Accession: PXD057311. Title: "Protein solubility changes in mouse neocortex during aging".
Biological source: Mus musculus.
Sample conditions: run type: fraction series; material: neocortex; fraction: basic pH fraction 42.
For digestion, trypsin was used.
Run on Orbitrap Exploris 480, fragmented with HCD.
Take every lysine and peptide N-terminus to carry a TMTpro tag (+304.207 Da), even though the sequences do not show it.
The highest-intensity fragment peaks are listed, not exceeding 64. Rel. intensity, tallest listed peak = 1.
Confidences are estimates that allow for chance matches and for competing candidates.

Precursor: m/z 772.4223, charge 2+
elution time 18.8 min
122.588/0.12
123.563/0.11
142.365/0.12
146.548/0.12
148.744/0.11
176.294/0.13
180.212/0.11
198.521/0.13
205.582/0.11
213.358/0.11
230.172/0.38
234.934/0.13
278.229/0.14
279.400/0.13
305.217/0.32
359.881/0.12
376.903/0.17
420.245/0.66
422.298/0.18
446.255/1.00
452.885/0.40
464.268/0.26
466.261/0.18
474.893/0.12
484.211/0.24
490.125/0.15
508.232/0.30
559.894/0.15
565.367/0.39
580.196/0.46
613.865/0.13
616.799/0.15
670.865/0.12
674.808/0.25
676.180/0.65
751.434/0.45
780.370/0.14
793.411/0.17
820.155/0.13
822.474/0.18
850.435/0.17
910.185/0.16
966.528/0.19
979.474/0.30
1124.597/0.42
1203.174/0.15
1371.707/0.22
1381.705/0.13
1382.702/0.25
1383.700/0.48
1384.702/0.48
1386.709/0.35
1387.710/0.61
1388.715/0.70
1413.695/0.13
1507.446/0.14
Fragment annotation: 565.37 is y3 +GGK; 751.43 is y5 +GE; 822.47 is y6 +A; 966.53 is y8 +SG; 1124.60 is y10 +GT; 420.25 is b1 +D; 793.41 is b6; 850.44 is b7 +G; 979.47 is b8 +E; 305.22 is cleaved tag
Peptide candidates:
  DGTSGAGEGGK	99%
PTMs: only the fixed ones
Elemental formula: C51[13C]14H108N14[15N]4O24
Monoisotopic mass: 1542.8135 Da
Error: +10.7 ppm
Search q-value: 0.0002
Species: Mus musculus